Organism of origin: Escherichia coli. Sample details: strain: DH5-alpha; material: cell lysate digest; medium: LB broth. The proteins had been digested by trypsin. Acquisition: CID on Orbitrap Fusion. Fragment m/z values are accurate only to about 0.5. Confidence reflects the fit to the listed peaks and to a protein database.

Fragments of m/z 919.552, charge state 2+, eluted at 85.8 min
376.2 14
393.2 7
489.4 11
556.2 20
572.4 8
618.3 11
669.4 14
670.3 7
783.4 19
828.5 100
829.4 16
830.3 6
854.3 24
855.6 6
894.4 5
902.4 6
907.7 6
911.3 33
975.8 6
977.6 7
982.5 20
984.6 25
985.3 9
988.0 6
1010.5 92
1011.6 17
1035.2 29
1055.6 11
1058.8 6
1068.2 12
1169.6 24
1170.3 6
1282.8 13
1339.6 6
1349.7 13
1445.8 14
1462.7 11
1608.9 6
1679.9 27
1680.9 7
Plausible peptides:
1) (+229.16)-YYLNAGVPIEIK(+229.16): high
Elemental formula: C82[13C]8H142N16[15N]2O22 | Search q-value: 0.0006 | Species: Escherichia coli | Order not fixed by the main ion series: G6-V7, P8-I9
Interpreted peaks:
376.2,y(1) +K(+229.16)
489.4,y(2) +I
618.3,y(3) +E
828.5,y(5) +PI
984.6,y(7) +GV
1055.6,y(8) +A
1169.6,y(9) +N
1282.8,y(10) +L
1445.8,y(11) +Y
393.2,b(1) +(+229.16)-Y
556.2,b(2) +Y
669.4,b(3) +L
783.4,b(4) +N
854.3,b(5) +A
1010.5,b(7) +GV
1349.7,b(10) +PIE
1462.7,b(11) +I
894.4,b(6)-NH3
982.5,a(7)
670.3,b(3) isotope
829.4,y(5) isotope
1011.6,b(7) isotope